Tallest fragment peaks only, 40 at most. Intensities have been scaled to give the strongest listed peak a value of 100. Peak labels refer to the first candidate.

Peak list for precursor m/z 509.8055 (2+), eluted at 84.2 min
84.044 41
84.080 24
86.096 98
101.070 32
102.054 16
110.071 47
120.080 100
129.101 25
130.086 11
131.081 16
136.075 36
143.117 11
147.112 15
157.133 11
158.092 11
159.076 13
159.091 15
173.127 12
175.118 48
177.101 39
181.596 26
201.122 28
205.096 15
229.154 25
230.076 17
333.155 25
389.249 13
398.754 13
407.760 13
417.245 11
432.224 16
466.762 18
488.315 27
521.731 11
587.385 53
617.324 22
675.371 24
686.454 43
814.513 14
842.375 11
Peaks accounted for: [(175.118, "y1 +R"), (389.249, "y3 +TL"), (488.315, "y4 +V"), (587.385, "y5 +V"), (686.454, "y6 +V"), (814.513, "y7 +Q"), (407.760, "y7^2"), (205.096, "b2 +GF"), (333.155, "b3 +Q"), (432.224, "b4 +V"), (158.092, "y1-NH3"), (398.754, "y7-H2O^2"), (177.101, "a2"), (173.127, "internal-VT-CO"), (201.122, "internal-VT"), (84.044, "imm. Q-NH3"), (86.096, "imm. L/I"), (101.070, "imm. Q"), (120.080, "imm. F")]
Call: GFQVVVTLR, 99%
Formula: C47H79N13O12 | Explained intensity: 61% | Source protein: Complement C1s subcomponent (C1S, P09871) | Neutral mass: 1017.596 Da

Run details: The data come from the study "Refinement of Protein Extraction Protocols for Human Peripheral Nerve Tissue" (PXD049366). The sample material stems from Homo sapiens. Recorded for this sample: material: sural nerve tissue, fresh frozen; extract: RIPA buffer then 8 M urea, Bullet Blender; dose: 4700 µg tissue. Proteolytic enzyme: trypsin. Fragmentation: HCD; instrument: Orbitrap Eclipse.